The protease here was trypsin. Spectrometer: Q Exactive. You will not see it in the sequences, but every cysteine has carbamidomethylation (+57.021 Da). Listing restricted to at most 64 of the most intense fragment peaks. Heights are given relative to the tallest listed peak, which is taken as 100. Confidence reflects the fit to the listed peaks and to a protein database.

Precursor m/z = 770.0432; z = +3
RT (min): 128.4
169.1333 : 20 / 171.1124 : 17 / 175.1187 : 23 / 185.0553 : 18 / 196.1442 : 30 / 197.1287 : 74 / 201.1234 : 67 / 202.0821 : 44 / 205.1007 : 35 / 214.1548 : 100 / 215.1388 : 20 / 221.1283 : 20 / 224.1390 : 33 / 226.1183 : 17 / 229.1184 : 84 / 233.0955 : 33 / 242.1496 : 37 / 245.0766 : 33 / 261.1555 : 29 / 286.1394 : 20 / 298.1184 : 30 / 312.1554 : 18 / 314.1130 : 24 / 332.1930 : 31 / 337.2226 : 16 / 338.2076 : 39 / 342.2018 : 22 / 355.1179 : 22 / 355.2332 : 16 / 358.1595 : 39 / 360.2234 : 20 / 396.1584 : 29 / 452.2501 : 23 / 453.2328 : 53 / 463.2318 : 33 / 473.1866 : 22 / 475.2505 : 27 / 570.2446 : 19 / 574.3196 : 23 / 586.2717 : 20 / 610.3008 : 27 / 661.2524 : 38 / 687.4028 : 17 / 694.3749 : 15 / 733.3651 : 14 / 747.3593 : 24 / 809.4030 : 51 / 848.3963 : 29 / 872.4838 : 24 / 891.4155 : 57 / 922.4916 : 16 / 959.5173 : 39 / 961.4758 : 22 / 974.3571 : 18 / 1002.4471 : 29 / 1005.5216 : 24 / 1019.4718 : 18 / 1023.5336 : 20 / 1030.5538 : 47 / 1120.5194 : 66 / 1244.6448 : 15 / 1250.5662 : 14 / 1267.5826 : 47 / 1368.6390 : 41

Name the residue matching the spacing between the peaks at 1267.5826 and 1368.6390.
The distance between the peaks is 101.0564, which fits the residue mass of threonine (T), 101.0477.

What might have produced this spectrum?
QLLDLEDLTFTQGSHFMANK
Confidence in the match: 0.90

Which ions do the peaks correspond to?
197.1287 -> internal LT-18, 201.1234 -> internal LD-28, 214.1548 -> a2, 215.1388 -> internal LT, 224.1390 -> b2-18, 229.1184 -> internal LD, 242.1496 -> b2, 245.0766 -> internal ED, 261.1555 -> y2, 332.1930 -> y3, 337.2226 -> b3-18, 338.2076 -> b3-17, 342.2018 -> internal LLD, 355.2332 -> b3, 358.1595 -> internal DLE, 452.2501 -> b4-18, 453.2328 -> b4-17, 463.2318 -> y4, 473.1866 -> internal DLED, 610.3008 -> y5, 694.3749 -> b6-18, 747.3593 -> y6, 809.4030 -> b7-18, 891.4155 -> y8, 922.4916 -> b8-18, 1002.4471 -> y9-17, 1019.4718 -> y9, 1023.5336 -> b9-18, 1120.5194 -> y10, 1250.5662 -> y11-17, 1267.5826 -> y11, 1368.6390 -> y12

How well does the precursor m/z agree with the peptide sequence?
m/z (calc) = 770.0475; error = -5.5 ppm.

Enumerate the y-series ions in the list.
y2, y3, y4, y5, y6, y8, y9, y10, y11 and y12.

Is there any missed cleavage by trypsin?
No.